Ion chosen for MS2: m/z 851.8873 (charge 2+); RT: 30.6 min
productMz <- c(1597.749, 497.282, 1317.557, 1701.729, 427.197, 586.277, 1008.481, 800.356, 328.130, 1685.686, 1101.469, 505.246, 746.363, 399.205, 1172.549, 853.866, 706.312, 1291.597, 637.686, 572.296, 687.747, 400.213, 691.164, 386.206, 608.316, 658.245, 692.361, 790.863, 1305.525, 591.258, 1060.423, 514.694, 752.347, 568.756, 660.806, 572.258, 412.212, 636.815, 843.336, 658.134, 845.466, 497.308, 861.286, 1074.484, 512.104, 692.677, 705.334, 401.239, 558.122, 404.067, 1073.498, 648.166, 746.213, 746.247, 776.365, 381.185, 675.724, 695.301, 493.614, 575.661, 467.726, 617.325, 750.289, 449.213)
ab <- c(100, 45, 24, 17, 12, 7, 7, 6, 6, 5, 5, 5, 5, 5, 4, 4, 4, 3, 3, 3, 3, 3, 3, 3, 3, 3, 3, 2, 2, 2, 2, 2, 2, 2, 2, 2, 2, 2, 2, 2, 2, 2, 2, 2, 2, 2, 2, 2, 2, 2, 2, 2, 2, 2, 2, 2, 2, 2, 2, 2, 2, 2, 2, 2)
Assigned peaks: 386.206 -> b4, 572.296 -> y5, 1060.423 -> b10, 1317.557 -> y12
Match: SLNAPM(ox)GEDEAPWGGR (0.60)
Measured neutral mass: 1701.760 Da

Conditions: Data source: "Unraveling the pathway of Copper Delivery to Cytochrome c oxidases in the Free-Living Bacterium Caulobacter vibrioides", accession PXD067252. Sample species: Caulobacter vibrioides NA1000. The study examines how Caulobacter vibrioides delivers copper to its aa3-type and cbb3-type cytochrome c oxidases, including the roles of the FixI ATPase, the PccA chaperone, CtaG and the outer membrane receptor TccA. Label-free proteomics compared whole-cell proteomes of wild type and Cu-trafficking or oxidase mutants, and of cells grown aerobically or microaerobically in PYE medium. Sample conditions: strain: NA1000; material: whole cells. Enzyme: trypsin. The mass spectrometer was timsTOF Pro.